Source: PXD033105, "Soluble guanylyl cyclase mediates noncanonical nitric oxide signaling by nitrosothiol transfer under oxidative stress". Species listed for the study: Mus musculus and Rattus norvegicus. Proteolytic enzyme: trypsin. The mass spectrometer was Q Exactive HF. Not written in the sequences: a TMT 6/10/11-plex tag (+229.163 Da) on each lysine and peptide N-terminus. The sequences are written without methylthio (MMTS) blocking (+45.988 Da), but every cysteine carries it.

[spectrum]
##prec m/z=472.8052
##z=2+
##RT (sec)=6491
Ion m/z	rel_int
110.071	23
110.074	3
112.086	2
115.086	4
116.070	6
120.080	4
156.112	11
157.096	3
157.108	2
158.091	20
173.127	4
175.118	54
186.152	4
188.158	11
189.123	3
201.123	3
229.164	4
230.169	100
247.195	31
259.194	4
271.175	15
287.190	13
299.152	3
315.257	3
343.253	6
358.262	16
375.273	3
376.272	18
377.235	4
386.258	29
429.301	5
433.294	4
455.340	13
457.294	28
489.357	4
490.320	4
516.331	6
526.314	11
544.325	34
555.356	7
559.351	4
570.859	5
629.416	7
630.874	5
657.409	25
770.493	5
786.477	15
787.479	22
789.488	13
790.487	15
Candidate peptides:
- GVASILR, probability 0.85
- GVASLLR, probability 0.10
Mods: only the fixed ones; Mass error: -6.2 ppm; Cleavages seen: 6 of 6; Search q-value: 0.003; Measured neutral mass: 943.596 Da
Matched peaks, taking the likeliest candidate:
112.086 → imm. R-NH3
157.108 → y1-H2O
158.091 → y1-NH3
173.127 → int SI-CO
175.118 → y1
201.123 → int SI
230.169 → intact tag
259.194 → a1
271.175 → y2-NH3
287.190 → b1
358.262 → a2
386.258 → b2
429.301 → a3
457.294 → b3
516.331 → a4
526.314 → b4-H2O
544.325 → b4
559.351 → y5
629.416 → a5
657.409 → b5
770.493 → b6